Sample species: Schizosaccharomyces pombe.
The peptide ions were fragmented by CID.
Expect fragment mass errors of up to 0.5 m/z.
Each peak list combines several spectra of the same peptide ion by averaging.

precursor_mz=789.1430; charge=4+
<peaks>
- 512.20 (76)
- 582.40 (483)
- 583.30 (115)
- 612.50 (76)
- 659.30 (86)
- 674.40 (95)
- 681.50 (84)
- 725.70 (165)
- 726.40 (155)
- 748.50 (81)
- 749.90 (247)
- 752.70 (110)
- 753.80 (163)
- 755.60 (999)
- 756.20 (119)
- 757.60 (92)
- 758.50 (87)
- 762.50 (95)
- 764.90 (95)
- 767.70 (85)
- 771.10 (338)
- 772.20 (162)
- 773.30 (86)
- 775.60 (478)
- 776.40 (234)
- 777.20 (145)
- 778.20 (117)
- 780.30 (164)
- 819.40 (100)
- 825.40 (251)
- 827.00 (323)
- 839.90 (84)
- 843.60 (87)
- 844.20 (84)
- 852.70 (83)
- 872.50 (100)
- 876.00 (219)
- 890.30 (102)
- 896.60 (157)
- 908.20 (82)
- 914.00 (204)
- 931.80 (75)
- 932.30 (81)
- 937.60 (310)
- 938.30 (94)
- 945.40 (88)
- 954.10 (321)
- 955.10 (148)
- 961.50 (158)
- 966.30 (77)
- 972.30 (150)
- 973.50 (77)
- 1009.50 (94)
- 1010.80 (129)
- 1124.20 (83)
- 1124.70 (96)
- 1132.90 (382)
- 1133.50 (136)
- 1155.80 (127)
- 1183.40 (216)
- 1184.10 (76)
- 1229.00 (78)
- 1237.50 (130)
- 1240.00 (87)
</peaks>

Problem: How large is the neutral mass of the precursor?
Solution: 3152.543 Da, found by subtracting 1.00728 from the m/z and multiplying the difference by 4.

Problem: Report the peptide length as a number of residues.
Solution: 30 residues long.

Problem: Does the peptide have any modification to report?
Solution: No, none to report.

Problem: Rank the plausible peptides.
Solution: AGGSAANFITPFLDNQVNLHNQYVPGSHGK
Match probability: 99%
Other contenders: n/a

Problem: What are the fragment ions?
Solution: y6 = 582.40; y7 = 681.50; y9 = 972.30; y11 2+ = 612.50; y14 2+ = 775.60; y16 2+ = 896.60; y17 2+ = 954.10; y18 2+ = 1010.80; y20 2+ = 1132.90; y20 3+ = 755.60; y21 2+ = 1183.40; y22 2+ = 1240.00; y22 3+ = 827.00; y25 3+ = 937.60; b10 = 890.30; b17 2+ = 852.70; b19 2+ = 966.30; b22 2+ = 1155.80; b7-NH3 = 512.20; b8-NH3 = 659.30; b10-H2O = 872.50; y6 isotope = 583.30

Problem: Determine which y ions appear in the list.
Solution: y6, y7, y9, y11, y14, y16, y17, y18, y20, y21, y22 and y25.